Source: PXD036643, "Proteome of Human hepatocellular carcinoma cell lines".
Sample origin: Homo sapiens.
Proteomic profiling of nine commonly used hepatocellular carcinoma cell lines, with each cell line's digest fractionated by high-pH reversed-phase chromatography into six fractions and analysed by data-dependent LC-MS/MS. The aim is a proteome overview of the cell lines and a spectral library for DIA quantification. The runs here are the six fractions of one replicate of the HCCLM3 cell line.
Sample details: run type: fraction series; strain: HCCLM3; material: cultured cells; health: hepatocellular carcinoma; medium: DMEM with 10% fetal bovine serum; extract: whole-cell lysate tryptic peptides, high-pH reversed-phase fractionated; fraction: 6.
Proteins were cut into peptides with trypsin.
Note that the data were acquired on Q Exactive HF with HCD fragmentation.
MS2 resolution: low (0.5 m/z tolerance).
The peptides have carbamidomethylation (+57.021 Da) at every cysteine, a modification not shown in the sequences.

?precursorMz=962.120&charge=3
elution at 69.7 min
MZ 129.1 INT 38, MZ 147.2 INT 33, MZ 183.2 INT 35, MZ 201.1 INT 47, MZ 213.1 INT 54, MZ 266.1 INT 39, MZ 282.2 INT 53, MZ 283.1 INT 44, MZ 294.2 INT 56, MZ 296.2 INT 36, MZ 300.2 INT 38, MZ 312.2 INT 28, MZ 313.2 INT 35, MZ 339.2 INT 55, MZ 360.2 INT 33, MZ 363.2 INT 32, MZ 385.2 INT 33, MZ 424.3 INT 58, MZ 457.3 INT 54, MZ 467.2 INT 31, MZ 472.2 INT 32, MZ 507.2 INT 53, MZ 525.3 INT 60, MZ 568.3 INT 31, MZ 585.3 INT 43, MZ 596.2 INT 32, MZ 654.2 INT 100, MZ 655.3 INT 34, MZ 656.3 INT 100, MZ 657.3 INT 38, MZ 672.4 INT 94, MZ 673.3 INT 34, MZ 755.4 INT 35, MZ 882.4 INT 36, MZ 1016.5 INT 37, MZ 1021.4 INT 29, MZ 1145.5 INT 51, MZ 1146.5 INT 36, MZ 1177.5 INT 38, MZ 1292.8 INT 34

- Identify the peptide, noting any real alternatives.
  ASHQTFPLQQESGQTVECTVAQYFK
Assignment confidence: 99%

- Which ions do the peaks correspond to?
  129.1 y1-H2O | 147.2 y1 | 294.2 y2 | 296.2 b3 | 385.2 b7^2 | 424.3 b4 | 457.3 y3 | 525.3 b5 | 585.3 y4 | 656.3 y5 | 657.3 y5 13C | 672.4 b6 | 673.3 b6 13C | 755.4 y6 | 882.4 b8 | 1016.5 y8 | 1145.5 y9 | 1146.5 y9 13C

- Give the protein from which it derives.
  Protein argonaute-2 (AGO2, Q9UKV8), residues 289 to 313.

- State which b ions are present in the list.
  b3, b4, b5, b6, b7 and b8.

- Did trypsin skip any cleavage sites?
  None were missed.

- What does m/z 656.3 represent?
  m/z 656.3: y5, the last 5 residues (AQYFK), charge 1+.